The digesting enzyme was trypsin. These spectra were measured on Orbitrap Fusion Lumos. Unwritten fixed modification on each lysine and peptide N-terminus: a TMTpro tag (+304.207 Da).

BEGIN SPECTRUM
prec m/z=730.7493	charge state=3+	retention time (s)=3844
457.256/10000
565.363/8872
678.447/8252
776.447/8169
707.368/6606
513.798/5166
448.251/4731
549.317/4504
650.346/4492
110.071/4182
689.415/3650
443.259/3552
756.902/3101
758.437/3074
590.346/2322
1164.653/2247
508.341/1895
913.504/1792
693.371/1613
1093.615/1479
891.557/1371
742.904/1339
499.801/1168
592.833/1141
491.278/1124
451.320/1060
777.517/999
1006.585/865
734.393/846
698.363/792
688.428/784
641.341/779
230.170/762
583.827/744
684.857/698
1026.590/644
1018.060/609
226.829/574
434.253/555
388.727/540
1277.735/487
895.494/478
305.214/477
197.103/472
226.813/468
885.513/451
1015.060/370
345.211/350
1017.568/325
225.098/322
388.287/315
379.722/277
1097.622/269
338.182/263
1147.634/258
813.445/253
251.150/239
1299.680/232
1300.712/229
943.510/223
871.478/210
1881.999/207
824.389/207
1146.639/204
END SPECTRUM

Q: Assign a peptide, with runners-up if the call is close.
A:
#1 GEVVSHIASDNVLGGK | 99%

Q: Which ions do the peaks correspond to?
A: imm. H (110.071), internal SH-CO (197.103), internal SH (225.098), internal HI (251.150), tag ion (305.214), internal SHI (338.182), b6-H2O++ (448.251), y1 (451.320), b6++ (457.256), b2 (491.278), y2 (508.341), b7++ (513.798), b8++ (549.317), y3 (565.363), b9-H2O++ (583.827), b3 (590.346), b9++ (592.833), b10-H2O++ (641.341), b10++ (650.346), y4 (678.447), b4 (689.415), b11-H2O++ (698.363), b11++ (707.368), y12-NH3++ (742.904), b12++ (756.902), b5-H2O (758.437), b5 (776.447), y5 (777.517), b13++ (813.445), a6 (885.513), y6 (891.557), b6-H2O (895.494), b6 (913.504), y7 (1006.585), b7 (1026.590), y8 (1093.615), b8 (1097.622), y9-H2O (1146.639), y9-NH3 (1147.634), y9 (1164.653), y10 (1277.735), b10 (1299.680)

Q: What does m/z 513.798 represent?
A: That's b7++ at m/z 513.798, in other words the first 7 residues (GEVVSHI), charge 2+.

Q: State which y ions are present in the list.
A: y1, y2, y3, y4, y5, y6, y7, y8, y9 and y10.

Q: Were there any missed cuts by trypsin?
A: Zero missed sites.

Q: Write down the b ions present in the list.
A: b2, b3, b4, b5, b6, b7, b8, b9, b10, b11, b12 and b13.